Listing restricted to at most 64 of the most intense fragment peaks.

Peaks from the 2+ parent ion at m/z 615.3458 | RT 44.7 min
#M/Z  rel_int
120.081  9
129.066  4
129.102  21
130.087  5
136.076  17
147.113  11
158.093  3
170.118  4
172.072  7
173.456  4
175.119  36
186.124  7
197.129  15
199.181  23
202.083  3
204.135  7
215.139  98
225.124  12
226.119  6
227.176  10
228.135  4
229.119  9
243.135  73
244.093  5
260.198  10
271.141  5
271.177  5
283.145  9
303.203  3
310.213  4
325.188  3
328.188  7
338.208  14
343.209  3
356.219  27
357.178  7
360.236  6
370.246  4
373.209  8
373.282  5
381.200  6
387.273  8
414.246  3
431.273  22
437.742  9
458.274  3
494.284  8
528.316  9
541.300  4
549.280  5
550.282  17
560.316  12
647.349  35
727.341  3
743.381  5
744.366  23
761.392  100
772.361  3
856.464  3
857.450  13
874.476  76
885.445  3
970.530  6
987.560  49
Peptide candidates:
#1 EILLNSEAGKR	99%
PTMs: none | Mass error: -0.4 ppm | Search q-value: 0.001
Fragment matches: AG internal at 129.066 | y1-NH3 at 158.093 | y1 at 175.119 | GK internal at 186.124 | IL-CO internal at 199.181 | NS internal at 202.083 | a2 at 215.139 | b2-H2O at 225.124 | IL internal at 227.176 | LN internal at 228.135 | b2 at 243.135 | b3-H2O at 338.208 | y3-NH3 at 343.209 | b3 at 356.219 | y3 at 360.236 | y7²⁺ at 381.200 | y4-NH3 at 414.246 | y4 at 431.273 | y8²⁺ at 437.742 | y9²⁺ at 494.284 | y5 at 560.316 | y6 at 647.349 | y7-H2O at 743.381 | y7-NH3 at 744.366 | y7 at 761.392 | y8-H2O at 856.464 | y8-NH3 at 857.450 | y8 at 874.476 | y9-NH3 at 970.530 | y9 at 987.560

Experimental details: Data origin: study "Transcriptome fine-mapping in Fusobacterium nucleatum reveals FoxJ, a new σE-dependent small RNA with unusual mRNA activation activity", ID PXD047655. The sample was sourced from Fusobacterium nucleatum subsp. nucleatum ATCC 23726. Sample conditions: strain: ATCC 23726; material: cells; genome: NZ_CP028109.1. The digest was prepared with trypsin. The instrument in this experiment was Orbitrap Fusion; ions were fragmented by HCD.